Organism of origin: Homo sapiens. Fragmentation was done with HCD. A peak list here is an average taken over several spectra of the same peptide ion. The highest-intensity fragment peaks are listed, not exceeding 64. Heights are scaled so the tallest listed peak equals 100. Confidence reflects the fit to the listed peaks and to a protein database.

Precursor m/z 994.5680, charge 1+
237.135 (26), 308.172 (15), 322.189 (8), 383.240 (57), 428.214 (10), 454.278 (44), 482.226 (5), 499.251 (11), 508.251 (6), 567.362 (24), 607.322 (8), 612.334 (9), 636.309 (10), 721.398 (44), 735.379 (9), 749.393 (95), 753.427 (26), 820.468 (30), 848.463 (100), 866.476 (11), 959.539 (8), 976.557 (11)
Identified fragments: 848.463 [b8] | 749.393 [b7] | 383.240 [y3] | 721.398 [a7] | 454.278 [y4] | 820.468 [a8] | 753.427 [y7] | 237.135 [internal-HV] | 567.362 [y5] | 308.172 [internal-AHV] | 976.557 [parent-H2O] | 428.214 [b4] | 612.334 [b6] | 322.189 [internal-IAH]
Call: LQGEIAHVK (99%)
Modifications: none
Calculated monoisotopic mass: 993.5607 Da
Intensity explained: 88%
Backbone bonds with an ion: 6 of 8
Source protein: Keratin, type II cytoskeletal 2 epidermal (KRT2, P35908)
Organism: Homo sapiens
Stretches of unproven order: L1-Q2, G3-E4